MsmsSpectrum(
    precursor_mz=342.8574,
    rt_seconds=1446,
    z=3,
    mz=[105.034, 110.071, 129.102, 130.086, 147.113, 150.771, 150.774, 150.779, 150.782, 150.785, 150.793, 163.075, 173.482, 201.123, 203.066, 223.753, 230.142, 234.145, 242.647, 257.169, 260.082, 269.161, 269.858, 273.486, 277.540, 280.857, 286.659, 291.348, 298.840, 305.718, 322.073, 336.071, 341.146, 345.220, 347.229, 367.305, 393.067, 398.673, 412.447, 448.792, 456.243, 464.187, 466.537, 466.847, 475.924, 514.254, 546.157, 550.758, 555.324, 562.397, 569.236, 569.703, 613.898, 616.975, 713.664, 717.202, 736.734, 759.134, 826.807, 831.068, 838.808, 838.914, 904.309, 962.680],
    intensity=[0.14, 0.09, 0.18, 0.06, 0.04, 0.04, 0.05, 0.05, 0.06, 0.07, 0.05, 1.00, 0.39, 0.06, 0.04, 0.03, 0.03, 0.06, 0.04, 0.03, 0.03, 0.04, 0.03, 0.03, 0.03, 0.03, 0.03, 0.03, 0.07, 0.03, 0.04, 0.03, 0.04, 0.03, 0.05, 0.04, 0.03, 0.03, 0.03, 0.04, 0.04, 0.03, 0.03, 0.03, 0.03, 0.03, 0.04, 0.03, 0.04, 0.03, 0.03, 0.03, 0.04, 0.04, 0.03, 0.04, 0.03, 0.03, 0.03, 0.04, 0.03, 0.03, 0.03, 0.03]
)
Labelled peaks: [(110.071, "imm H"), (129.102, "y1-H2O"), (130.086, "y1-NH3"), (147.113, "y1"), (234.145, "y2"), (242.647, "y4 2+"), (269.161, "y5-H2O 2+"), (341.146, "b3-H2O"), (347.229, "y3"), (555.324, "y5")]
Rank 1: DKDLAHLSK
Confidence: 90%
Modifications: none
Monoisotopic mass: 1025.5506 Da
From protein: Aminomethyltransferase (CHLRE_03g193750v5, A0A2K3DYI9)
Location: 159-167
Taxon: Chlamydomonas reinhardtii
Order not fixed by the main ion series: D1-L4

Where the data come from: The sample was prepared from Chlamydomonas reinhardtii. Sample conditions: material: soluble secretome of mating gametes; extract: SDS-PAGE gel slice, tryptic digest. Digestion: trypsin. Precursors were fragmented using HCD; instrument: Orbitrap Fusion.